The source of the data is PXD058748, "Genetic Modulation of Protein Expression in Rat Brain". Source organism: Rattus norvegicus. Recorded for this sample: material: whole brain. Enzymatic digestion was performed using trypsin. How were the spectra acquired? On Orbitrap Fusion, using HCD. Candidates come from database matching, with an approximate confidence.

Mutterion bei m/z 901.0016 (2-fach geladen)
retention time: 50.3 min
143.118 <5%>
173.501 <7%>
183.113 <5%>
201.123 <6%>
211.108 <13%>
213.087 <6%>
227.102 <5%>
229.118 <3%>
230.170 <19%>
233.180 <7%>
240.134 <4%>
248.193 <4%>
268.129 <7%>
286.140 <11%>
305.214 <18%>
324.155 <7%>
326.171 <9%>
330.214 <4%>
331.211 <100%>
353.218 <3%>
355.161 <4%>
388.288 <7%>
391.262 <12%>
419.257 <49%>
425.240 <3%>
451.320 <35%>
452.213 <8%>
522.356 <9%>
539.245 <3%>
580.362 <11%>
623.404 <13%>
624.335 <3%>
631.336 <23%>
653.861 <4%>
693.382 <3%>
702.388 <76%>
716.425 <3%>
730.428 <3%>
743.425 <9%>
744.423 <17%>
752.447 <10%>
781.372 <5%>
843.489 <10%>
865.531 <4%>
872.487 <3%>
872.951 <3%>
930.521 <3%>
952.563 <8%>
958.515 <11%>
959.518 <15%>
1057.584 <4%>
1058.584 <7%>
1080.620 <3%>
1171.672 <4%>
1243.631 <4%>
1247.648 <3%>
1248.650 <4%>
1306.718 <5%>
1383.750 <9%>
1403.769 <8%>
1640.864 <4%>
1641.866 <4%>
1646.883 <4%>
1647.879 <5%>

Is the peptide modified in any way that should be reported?
Modified: yes (a TMTpro tag on the N-terminus and a TMTpro tag on K10).

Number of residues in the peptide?
Length: 10 residues.

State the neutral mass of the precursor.
1799.989 Da; that is (m/z − 1.00728) times 2.

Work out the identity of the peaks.
451.320 y1; 580.362 y2; 743.425 y3; 958.515 y5; 1057.584 y6; 419.257 b1; 631.336 b3; 744.423 b4; 843.489 b5; 930.521 b6; 1058.584 b7; 391.262 a1; 716.425 a4; 326.171 int PDL; 425.240 int PDLV; 305.214 whole tag

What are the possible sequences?
[+304.2071]-NPDLVSQYEK[+304.2071]
Chance of being right: 99%
Competing matches: none found

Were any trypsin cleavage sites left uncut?
There are none.

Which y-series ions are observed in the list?
y1, y2, y3, y5 and y6.